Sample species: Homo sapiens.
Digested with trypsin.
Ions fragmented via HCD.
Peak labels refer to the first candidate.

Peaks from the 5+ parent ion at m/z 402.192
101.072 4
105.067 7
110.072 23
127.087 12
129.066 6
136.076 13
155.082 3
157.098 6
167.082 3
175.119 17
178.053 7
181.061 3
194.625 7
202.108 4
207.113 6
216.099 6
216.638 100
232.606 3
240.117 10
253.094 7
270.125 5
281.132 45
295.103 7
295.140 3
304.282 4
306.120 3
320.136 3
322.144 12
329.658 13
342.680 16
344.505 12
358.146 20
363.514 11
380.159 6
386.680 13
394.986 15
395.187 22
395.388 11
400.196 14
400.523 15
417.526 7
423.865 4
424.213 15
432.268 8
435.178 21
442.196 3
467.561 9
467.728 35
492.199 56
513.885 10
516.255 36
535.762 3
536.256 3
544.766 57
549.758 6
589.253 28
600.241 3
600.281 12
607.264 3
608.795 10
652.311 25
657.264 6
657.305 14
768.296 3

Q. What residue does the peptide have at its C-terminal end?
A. Arginine (R)

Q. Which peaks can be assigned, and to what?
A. 216.638 [y3^2+]; 544.766 [y9^2+]; 492.199 [b4-18]; 516.255 [y8^2+]; 467.728 [y7^2+]; 589.253 [b5-18]; 652.311 [y11^2+]; 110.072 [H immonium]; 435.178 [b3-18]; 175.119 [y1]; 342.680 [y5^2+]; 424.213 [y6^2+]; 136.076 [Y immonium]; 344.505 [y8^3+]; 127.087 [internal GP-28]; 600.281 [y10-17^2+]; 363.514 [y9^3+]; 608.795 [y10^2+]; 467.561 [y12^3+]; 432.268 [y3]; 253.094 [internal HD]; 216.099 [internal SQ]; 101.072 [Q immonium]; 155.082 [internal GP]; 600.241 [internal PSYHD]; 536.256 [y9-17^2+]; 535.762 [y9-18^2+]; 607.264 [b5]

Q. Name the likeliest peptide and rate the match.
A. EWHGPPSQGPSYHDTRR, near certain, 99%

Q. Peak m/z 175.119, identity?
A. For m/z 175.119, the assignment is y1: the last residue (R), charge 1+.

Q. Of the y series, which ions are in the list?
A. y1, y3, y5, y6, y7, y8, y9, y10, y11 and y12.

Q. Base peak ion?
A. m/z 216.638 is y3^2+: the last 3 residues (TRR), charge 2+.

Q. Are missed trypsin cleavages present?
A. Missed cleavage count: 1; located after R16.